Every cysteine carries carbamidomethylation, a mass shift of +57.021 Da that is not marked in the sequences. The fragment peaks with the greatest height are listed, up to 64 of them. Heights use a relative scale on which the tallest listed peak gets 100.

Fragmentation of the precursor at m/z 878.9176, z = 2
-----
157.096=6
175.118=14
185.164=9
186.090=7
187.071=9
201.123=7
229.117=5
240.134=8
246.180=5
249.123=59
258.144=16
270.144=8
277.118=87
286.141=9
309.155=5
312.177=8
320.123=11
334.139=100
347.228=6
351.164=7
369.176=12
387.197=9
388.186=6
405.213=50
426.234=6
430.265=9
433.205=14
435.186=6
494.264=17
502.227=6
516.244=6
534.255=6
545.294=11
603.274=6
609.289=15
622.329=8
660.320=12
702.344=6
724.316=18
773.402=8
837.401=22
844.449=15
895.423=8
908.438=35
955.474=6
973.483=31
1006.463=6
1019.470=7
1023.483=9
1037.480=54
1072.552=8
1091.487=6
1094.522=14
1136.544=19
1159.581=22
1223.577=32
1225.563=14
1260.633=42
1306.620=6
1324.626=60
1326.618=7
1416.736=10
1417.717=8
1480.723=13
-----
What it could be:
1) FEGVTSVEALDDM[Oxidation]TVK, probability 99%
Modifications: oxidation on M13; Precursor mass error: -1.7 ppm
Annotation: 246.18 (y2), 347.23 (y3), 494.26 (y4), 609.29 (y5), 724.32 (y6), 837.40 (y7), 908.44 (y8), 1037.48 (y9), 1136.54 (y10), 1223.58 (y11), 1324.63 (y12), 1480.72 (y14), 277.12 (b2), 334.14 (b3), 433.21 (b4), 534.26 (b5), 430.27 (y4-CH4SO), 545.29 (y5-CH4SO), 660.32 (y6-CH4SO), 773.40 (y7-CH4SO), 973.48 (y9-CH4SO), 1019.47 (y9-H2O), 1072.55 (y10-CH4SO), 1159.58 (y11-CH4SO), 1260.63 (y12-CH4SO), 1306.62 (y12-H2O), 516.24 (b5-H2O), 603.27 (b6-H2O), 702.34 (b7-H2O), 249.12 (a2), 405.21 (a4), 157.10 (int(GV)), 187.07 (int(EG)), 201.12 (int(VT)), 229.12 (int(VE)), 240.13 (int(GVT-H2O)), 258.14 (int(GVT)), 286.14 (int(EGV))
Looks chimeric with: VIDGFMAQTGDVQYGR (2+), giving 175.12 (y1), 622.33 (y5), 895.42 (y8), 1023.48 (y9), 1094.52 (y10), 1225.56 (y11)

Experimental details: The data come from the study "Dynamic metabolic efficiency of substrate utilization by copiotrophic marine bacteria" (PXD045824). Species in the dataset: Alteromonas macleodii and Ruegeria pomeroyi DSS-3. Recorded for this sample: strain: DSS-3; material: cells; medium: acetate. The digest was prepared with trypsin. Instrument for these spectra: Orbitrap Fusion.